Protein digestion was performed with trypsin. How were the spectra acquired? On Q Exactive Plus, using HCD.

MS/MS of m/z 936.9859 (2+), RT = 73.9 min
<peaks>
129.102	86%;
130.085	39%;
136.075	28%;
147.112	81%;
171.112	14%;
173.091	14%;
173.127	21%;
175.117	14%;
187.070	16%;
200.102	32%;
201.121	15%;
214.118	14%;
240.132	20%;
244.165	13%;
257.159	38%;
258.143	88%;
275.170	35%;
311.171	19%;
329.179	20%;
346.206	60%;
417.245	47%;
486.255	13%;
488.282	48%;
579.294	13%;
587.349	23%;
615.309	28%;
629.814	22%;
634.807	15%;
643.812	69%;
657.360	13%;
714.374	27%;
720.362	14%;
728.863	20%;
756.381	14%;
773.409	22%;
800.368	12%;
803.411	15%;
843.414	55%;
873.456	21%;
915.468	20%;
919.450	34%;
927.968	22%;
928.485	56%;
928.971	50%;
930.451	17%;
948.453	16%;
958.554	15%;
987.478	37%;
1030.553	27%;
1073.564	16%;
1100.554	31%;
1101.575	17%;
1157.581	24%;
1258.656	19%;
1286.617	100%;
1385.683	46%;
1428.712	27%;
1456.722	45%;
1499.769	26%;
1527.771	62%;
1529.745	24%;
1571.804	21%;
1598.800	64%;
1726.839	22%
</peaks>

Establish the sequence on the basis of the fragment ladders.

The precursor sits at m/z 936.9859 with charge 2+, so the neutral mass is 1871.957 Da.

y series, read from the C-terminus, beginning at water plus a proton (19.018):
y1 147.112: +128.094 = K
y2 275.170: +128.058 = Q
y3 346.206: +71.036 = A
y4 417.245: +71.039 = A
y5 488.282: +71.037 = A
y6 587.349: +99.067 = V
y(n) 773.409: +186.060 = tentatively W, or A + D, or E + G, order unknown
y(n) 1030.553: +257.144 = tentatively E + K, or R + T, order unknown
y(n) 1258.656: +228.103 = tentatively D + L/I, or E + V, or M + P, or N + N, order unknown
Mass difference, last y ion to MH+: 614.31 = a gap (residues unknown)

b ladder, starting at 1.007 for a proton, read from the N-terminus:
b2 201.121: +200.114 = tentatively L/I + S, or T + V, order unknown
b(n) 615.309: +414.188 = a gap (residues unknown)
b(n) 714.374: +99.065 = V
b(n) 843.414: +129.040 = E
b(n) 930.451: +87.037 = S
b(n) 987.478: +57.027 = G
b(n) 1100.554: +113.076 = L/I
b(n) 1157.581: +57.027 = G
b(n) 1286.617: +129.036 = E
b(n) 1385.683: +99.066 = V
b(n) 1456.722: +71.039 = A
b(n) 1527.771: +71.049 = A
b(n) 1598.800: +71.029 = A
b(n) 1726.839: +128.039 = Q
Last b ion to MH+ minus water: 128.11 = K

Combined: {200.114}{414.188}VESGLGEVAAAQK. These steps give only the mass of each gap. L is written for L/I.

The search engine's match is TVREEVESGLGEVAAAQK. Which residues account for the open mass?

Gap 200.114 -> TV (200.116)
Gap 414.188 -> REE (414.186)
Peptide mass: 1871.959 Da (calculated).

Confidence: 99%
Fragment assignments:
b12 1286.617
y2-NH3 258.143
y1-H2O 129.102
y1 147.112
b12 2+ 643.812
b16 1598.800
b15 1527.771
y3 346.206
precursor-NH3 2+ 928.485
b7 843.414
y5 488.282
y4 417.245
b13 1385.683
b14 1456.722
y1-NH3 130.085
y2-H2O 257.159
b9 987.478
y2 275.170
internal-AQ 200.102
b10 1100.554
b5 615.309
y11 1030.553
b6 714.374
a15 1499.769
b11 1157.581
y6 587.349
precursor-H2O 2+ 927.968
y8 773.409
b17 1726.839
a2 173.127
b14 2+ 728.863
y3-NH3 329.179
y13 1258.656
b8 930.451
internal-GE 187.070
b12-H2O 2+ 634.807
b2 201.121
internal-GL 171.112
b14-NH3 2+ 720.362
internal-AAA 214.118
y8-NH3 756.381
b11 2+ 579.294